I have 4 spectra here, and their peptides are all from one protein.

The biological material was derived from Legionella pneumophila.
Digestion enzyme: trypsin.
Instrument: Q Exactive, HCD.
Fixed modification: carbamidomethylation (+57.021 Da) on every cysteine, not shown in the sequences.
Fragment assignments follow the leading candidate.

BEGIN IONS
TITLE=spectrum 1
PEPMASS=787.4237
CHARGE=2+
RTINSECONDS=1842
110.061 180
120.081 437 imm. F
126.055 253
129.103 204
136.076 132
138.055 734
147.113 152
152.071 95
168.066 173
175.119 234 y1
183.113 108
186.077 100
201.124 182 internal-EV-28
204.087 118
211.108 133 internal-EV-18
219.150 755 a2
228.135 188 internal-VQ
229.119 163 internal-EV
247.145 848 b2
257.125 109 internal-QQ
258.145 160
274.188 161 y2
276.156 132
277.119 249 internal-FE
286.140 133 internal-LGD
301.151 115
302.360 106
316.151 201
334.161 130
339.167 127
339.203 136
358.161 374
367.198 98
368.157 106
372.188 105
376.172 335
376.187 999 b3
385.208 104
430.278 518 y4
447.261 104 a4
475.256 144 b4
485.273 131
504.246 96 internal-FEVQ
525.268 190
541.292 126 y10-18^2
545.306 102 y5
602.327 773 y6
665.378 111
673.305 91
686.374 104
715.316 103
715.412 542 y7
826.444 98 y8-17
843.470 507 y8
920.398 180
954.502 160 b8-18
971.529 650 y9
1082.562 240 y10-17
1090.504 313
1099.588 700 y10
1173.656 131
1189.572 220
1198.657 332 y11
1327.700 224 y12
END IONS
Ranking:
- VFEVQQQLGDGVVR (confidence 0.99)

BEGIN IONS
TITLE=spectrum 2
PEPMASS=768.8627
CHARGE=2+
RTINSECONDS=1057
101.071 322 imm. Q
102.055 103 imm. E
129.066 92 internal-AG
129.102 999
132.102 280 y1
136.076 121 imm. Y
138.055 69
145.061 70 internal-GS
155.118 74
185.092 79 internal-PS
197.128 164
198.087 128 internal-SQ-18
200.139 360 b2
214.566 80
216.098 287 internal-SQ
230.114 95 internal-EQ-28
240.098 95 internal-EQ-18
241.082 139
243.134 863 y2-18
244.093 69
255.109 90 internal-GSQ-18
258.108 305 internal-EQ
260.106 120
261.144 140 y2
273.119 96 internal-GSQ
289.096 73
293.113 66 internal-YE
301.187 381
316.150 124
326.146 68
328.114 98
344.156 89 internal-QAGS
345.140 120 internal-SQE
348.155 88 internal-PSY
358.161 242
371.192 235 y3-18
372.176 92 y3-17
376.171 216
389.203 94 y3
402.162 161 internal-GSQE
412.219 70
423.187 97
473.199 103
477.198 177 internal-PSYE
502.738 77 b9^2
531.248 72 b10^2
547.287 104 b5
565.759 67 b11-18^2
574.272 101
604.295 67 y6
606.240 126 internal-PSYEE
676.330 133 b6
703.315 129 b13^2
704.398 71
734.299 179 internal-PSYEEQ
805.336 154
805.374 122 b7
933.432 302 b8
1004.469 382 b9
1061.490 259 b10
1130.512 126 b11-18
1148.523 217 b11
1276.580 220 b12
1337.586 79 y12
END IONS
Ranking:
- KAPSYEEQAGSQEL (confidence 0.99)

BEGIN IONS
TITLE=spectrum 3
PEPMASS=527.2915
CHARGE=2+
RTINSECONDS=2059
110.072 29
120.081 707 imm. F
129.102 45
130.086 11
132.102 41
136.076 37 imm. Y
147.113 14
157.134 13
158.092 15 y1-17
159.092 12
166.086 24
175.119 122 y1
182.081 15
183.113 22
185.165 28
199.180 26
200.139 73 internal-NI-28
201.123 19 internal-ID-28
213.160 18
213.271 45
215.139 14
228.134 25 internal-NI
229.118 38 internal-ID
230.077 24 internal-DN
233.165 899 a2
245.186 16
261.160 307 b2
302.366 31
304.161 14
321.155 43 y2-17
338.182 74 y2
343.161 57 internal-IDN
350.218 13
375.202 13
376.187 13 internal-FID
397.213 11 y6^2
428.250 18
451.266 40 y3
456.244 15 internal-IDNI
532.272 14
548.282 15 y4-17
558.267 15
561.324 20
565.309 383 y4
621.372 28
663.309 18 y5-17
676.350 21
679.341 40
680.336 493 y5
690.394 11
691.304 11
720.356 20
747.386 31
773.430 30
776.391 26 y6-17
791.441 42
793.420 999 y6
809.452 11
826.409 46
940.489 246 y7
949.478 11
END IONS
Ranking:
- LFIDNIYR (confidence 0.99)

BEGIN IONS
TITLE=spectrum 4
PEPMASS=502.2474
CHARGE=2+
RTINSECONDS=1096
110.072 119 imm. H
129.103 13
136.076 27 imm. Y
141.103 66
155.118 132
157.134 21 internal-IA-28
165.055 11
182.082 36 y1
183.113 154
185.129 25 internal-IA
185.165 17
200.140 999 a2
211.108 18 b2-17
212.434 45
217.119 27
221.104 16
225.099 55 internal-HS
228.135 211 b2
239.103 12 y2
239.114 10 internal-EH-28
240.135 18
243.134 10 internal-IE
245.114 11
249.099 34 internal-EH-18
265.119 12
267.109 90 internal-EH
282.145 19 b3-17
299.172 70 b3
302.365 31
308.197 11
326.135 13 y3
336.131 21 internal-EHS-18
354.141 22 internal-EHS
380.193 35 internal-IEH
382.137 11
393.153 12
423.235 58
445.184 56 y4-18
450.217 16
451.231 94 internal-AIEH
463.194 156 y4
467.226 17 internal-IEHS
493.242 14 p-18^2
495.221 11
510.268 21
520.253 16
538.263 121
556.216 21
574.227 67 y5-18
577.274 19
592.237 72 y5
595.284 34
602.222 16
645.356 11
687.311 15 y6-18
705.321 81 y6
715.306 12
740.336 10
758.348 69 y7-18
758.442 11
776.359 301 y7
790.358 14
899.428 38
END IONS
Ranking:
- NIAIEHSGY (confidence 0.99)

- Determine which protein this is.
  ATP synthase subunit beta (atpD, Q5ZRA1).

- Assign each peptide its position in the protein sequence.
  VFEVQQQLGDGVVR (38-51), KAPSYEEQAGSQEL (111-124), NIAIEHSGY (164-172), LFIDNIYR (238-245).

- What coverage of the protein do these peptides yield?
  In residues: 45 of 458, or 10%.